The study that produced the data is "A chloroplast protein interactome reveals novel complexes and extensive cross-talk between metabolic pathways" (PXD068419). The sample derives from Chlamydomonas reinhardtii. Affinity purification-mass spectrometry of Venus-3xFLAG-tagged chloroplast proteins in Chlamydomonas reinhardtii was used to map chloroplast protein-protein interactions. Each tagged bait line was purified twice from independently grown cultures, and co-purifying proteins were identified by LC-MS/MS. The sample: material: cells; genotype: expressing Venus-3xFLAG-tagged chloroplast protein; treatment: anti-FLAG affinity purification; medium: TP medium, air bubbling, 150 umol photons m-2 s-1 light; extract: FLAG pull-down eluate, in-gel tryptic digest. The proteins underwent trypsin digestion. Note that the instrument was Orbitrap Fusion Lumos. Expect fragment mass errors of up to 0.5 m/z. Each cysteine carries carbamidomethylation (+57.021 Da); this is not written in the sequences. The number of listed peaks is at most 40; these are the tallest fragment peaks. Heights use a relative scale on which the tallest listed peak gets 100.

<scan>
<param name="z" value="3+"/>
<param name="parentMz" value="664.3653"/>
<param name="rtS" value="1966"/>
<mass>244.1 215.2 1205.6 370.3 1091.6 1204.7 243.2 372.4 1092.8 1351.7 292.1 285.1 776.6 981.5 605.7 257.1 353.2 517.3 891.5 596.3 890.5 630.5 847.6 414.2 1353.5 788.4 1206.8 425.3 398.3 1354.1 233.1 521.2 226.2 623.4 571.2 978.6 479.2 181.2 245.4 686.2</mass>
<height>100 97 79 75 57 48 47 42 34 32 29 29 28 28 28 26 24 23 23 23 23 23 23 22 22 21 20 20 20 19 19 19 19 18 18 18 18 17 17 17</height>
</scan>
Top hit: LEGGGLLFLDEAYQLKPK
Posterior probability: 99%
Mods: none
Chemical formula: C93H147N21O27
Matched intensity: 44%
Cleavages seen: 9 of 17
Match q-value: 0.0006
Labelled peaks:
ion	m/z
a2	215.2
y2-H2O	226.2
b2	243.2
y2	244.1
y3	372.4
b5	414.2
y5-NH3	596.3
b7-NH3	623.4
y6	776.6
y7	847.6
y9	1091.6
y10	1204.7
y11	1351.7